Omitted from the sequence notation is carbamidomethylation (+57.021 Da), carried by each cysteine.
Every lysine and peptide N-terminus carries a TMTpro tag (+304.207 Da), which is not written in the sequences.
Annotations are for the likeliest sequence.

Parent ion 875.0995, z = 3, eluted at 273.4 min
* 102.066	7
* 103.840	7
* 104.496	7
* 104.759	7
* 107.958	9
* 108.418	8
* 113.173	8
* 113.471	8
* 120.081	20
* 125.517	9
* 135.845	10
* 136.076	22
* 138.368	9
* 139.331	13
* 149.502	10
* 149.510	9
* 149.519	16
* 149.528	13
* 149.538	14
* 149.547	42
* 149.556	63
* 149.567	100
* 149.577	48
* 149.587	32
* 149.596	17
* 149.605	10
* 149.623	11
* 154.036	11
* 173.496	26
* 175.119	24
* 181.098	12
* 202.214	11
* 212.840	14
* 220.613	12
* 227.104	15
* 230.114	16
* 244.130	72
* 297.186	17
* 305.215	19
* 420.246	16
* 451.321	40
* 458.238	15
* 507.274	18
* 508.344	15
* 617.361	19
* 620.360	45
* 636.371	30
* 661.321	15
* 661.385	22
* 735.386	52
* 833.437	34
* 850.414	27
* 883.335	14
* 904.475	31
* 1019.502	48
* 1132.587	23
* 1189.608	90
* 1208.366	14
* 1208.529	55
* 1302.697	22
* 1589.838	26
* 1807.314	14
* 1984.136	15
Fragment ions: 175.12 is y1, 617.36 is y5, 833.44 is y7, 904.48 is y8, 1019.50 is y9, 1132.59 is y10, 1189.61 is y11, 1302.70 is y12, 420.25 is b1, 507.27 is b2, 620.36 is b3, 735.39 is b4, 850.41 is b5, 1208.53 is b8, 305.22 is intact tag
Match: DSLDDQDDLLGLDASEVELTR - 99%
Modifications: only the fixed ones
Molecular formula: C103[13C]7H180N26[15N]2O45
Calculated mass: 2622.2833 Da
Matched intensity: 35%
Backbone bonds with an ion: 14 of 20
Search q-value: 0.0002
Source protein: CCN family member 1 (Ccn1, P18406)
Location: 170-190

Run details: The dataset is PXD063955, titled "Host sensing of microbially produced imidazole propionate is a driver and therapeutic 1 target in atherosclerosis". Source species: Mus musculus. The proteins had been digested by trypsin. Instrument = Orbitrap Fusion; fragmentation = HCD.